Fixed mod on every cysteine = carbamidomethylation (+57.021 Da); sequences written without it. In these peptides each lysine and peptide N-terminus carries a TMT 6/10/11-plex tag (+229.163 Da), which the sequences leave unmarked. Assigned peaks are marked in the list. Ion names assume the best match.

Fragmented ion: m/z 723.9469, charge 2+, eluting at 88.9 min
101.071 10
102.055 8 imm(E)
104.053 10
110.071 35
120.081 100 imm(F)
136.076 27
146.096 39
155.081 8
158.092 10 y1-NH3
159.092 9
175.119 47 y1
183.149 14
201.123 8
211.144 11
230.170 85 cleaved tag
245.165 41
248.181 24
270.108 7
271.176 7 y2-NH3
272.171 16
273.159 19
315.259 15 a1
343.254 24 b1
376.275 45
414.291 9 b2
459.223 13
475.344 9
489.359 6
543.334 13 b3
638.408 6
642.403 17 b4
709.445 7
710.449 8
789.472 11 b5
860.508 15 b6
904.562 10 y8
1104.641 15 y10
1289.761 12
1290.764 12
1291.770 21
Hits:
- LAEVFAVSLLR	high
Molecular formula: C65[13C]4H116N15[15N]O17; Calculated monoisotopic mass: 1445.8809 Da; Precursor error: -1.1 ppm; Observed mass: 1445.879 Da; Cleavage: one end was not made by the enzyme; Order not shown by the fragments: V7-L10

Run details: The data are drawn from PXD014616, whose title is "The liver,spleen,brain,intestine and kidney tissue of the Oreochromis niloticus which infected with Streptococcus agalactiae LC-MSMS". This one is from Oreochromis niloticus niloticus. Experimental condition: fraction: 10. Digestion protease: trypsin. Mass spectrometer: Q Exactive. Fragmentation method: HCD.